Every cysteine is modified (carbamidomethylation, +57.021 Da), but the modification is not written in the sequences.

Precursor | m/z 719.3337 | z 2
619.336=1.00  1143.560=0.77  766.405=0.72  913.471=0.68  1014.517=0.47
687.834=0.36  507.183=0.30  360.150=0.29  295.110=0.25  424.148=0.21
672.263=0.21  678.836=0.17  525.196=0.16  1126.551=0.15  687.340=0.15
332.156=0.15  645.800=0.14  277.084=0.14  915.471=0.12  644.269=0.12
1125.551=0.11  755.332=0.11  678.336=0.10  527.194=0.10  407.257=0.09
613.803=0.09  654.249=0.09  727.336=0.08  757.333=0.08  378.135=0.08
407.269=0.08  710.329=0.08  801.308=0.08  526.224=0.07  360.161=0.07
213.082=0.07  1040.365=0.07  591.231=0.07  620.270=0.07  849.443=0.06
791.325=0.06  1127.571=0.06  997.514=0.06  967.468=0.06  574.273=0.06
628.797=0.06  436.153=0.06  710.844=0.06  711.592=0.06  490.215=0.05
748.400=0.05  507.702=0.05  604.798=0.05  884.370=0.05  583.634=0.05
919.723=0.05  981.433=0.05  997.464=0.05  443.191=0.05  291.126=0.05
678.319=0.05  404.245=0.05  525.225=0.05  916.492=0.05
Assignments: y_5 (619.336), y_9 (1143.560), y_6 (766.405), y_7 (913.471), y_8 (1014.517), b_4-H2O (507.183), b_3-CH4SO (360.150), b_2 (295.110), b_3 (424.148), b_5 (672.263), b_4 (525.196), prec-CH4SO^2+ (687.340), y_10^2+ (645.800), internal M[Oxidation]E (277.084), a_5 (644.269), y_9-H2O (1125.551), b_6-CH4SO (755.332), y_3 (407.257), y_10-CH4SO^2+ (613.803), b_5-H2O (654.249), prec-H2O^2+ (710.329), internal PD (213.082), y_6-H2O (748.400), internal ETFF (525.225)
Proposed sequence: FM[Oxidation]ETFFPDFIK [99%]
Calculated mass: 1436.6686 Da; Bonds covered: 7 of 10; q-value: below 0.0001; Neutral mass: 1436.653 Da

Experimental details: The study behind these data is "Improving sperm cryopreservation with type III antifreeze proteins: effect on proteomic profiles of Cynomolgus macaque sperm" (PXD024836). Recorded for this sample: organism: Macaca fascicularis; material: sperm. enzyme=trypsin. Measured on timsTOF Pro.